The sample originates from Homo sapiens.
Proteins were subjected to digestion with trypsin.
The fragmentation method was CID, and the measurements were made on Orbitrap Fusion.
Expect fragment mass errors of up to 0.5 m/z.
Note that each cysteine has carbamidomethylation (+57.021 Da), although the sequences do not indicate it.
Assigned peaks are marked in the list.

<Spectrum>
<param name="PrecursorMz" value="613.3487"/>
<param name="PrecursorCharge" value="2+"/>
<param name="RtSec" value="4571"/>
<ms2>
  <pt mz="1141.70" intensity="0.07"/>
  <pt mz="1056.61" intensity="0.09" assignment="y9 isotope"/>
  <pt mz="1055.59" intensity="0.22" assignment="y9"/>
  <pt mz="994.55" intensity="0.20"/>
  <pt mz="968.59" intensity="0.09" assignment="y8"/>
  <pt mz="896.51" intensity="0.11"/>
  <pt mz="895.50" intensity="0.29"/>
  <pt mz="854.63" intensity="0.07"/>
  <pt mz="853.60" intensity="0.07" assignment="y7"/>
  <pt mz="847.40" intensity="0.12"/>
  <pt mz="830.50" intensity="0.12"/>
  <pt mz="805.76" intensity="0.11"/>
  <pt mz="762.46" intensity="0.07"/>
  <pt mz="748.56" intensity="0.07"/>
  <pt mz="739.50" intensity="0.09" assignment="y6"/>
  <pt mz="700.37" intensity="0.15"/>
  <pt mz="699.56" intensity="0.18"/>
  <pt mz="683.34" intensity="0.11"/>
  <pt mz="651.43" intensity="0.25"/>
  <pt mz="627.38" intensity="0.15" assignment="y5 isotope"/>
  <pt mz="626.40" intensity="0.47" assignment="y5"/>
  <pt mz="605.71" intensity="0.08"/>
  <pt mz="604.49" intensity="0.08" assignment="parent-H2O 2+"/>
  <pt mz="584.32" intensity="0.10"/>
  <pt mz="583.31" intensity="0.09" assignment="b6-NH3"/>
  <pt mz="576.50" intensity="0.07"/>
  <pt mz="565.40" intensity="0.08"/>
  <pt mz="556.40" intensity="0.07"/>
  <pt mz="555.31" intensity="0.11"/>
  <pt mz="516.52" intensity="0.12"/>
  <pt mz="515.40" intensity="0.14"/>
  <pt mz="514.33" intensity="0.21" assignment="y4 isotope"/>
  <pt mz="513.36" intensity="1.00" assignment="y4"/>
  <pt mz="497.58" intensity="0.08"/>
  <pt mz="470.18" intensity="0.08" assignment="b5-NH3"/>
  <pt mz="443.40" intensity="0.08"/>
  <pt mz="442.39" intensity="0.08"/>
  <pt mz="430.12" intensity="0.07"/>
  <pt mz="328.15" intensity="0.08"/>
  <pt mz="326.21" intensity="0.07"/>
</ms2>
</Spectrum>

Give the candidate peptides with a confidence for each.
VASDNLIPQIR 99%

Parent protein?
Sp110 nuclear body protein (SP110, Q9HB58), residues 223 to 233.

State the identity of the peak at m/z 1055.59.
m/z 1055.59 is labelled y9, which refers to the last 9 residues (SDNLIPQIR), charge 1+.

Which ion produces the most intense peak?
mz=513.36; ion=y4; description=the last 4 residues (PQIR), charge 1+